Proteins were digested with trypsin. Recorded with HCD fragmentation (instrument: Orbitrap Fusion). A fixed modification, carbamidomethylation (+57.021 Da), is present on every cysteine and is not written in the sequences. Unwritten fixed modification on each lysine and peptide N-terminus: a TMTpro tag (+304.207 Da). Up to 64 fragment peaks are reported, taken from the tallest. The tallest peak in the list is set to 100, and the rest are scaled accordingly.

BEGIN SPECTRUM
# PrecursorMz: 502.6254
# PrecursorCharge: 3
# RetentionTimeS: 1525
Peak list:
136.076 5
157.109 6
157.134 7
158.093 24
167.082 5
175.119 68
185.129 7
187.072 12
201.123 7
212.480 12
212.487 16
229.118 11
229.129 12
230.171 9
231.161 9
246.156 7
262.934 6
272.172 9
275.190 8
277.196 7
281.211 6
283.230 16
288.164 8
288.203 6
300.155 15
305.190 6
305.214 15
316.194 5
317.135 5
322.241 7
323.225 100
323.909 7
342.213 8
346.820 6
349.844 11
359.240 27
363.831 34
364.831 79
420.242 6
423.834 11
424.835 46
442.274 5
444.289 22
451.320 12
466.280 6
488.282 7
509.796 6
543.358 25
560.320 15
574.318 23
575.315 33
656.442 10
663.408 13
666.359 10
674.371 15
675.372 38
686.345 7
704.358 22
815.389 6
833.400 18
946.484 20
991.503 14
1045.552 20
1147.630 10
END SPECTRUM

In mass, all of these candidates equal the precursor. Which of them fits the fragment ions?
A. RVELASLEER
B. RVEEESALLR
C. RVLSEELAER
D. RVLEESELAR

The answer is D. A count of matched b and y ions gives 5 for A, 5 for B, 7 for C and 15 for D.

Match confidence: 0.99
Matched peaks: 157.11 is y1-H2O; 158.09 is y1-NH3; 175.12 is y1; 229.13 is y2-NH3; 231.16 is b1^2+; 246.16 is y2; 288.16 is y5^2+; 305.21 is cleaved tag; 342.21 is y3-NH3; 359.24 is y3; 466.28 is b5^2+; 488.28 is y4; 509.80 is b6^2+; 543.36 is b2-NH3; 574.32 is b7^2+; 575.32 is y5; 656.44 is b3-NH3; 686.35 is y6-H2O; 704.36 is y6; 815.39 is y7-H2O; 833.40 is y7; 946.48 is y8; 1045.55 is y9; 1147.63 is b7